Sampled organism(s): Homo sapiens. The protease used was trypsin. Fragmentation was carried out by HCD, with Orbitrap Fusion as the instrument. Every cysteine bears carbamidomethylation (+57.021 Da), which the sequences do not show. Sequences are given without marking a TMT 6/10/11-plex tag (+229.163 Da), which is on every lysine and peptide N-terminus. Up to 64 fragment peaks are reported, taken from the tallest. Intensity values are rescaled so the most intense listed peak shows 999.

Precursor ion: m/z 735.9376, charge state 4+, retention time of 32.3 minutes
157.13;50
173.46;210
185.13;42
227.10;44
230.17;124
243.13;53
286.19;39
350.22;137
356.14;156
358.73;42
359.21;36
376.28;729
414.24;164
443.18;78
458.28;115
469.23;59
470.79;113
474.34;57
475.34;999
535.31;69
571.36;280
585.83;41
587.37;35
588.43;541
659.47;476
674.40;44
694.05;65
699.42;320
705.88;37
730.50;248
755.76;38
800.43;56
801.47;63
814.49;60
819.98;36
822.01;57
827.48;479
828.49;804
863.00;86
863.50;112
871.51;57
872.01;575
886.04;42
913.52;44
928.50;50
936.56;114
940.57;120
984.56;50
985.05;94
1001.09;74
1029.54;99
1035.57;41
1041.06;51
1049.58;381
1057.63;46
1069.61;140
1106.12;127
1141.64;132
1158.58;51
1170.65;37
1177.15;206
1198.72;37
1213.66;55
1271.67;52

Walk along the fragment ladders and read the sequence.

The precursor has m/z 735.9376 and charge 4+, which gives a neutral mass of 2939.721 Da.

y ladder from the C-terminus, baseline water + proton = 19.018:
y1 376.28: +357.26 = K(+229.16)
y2 475.34: +99.06 = V
y3 588.43: +113.09 = L/I
y4 659.47: +71.04 = A
y5 730.50: +71.03 = A
y ion 1198.72: +468.22 = an unassigned stretch
From the last y ion to the whole peptide (MH+): 1742.01 = an unassigned stretch

The b series goes from the N-terminus, and its starting value is a proton (1.007):
b1 359.21: +358.20 = E with the terminal +229.16
b2 458.28: +99.07 = V
b3 571.36: +113.08 = L/I
b4 699.42: +128.06 = Q
b5 827.48: +128.06 = Q
b6 940.57: +113.09 = L/I
b7 1069.61: +129.04 = E
b8 1170.65: +101.04 = T

The complement of y 1198.72 lies 572.37 from b 1170.65: an unassigned stretch

Combined: EVLQQLET[572.37 Da][468.22 Da]AALVK. These steps give only the mass of each gap. L stands for leucine or isoleucine, which have the same mass.

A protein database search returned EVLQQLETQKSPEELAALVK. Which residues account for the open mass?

Gap 572.37 -> QK(tmt)S (572.349)
Gap 468.22 -> PEEL (468.222)
The whole peptide comes to 2939.715 Da, against 2939.721 measured.

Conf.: 99%
Annotation: y2+ at 475.34, b10++ at 828.49, y1+ at 376.28, b11++ at 872.01, y3+ at 588.43, b5+ at 827.48, y4+ at 659.47, b14++ at 1049.58, b4+ at 699.42, b3+ at 571.36, y5+ at 730.50, b17++ at 1177.15, int. PEE at 356.14, b7+ at 1069.61, b16++ at 1141.64, b15++ at 1106.12, tag ion at 230.17, b6+ at 940.57, b2+ at 458.28, y13++ at 936.56, b11-H2O++ M+1 at 863.50, b13++ at 985.05, b11-H2O++ at 863.00, int. SPEE at 443.18, y14++ at 1001.09, int. PEEL at 469.23, y11++ at 822.01, int. LE at 243.13, b14-NH3++ at 1041.06, int. LA-CO at 157.13, y15++ at 1057.63, int. TQKS at 674.40, int. PE at 227.10, int. LA at 185.13, y12++ at 886.04, y9+ at 1198.72, b8+ at 1170.65, b1+ at 359.21, b10-NH3++ at 819.98, int. TQK at 587.37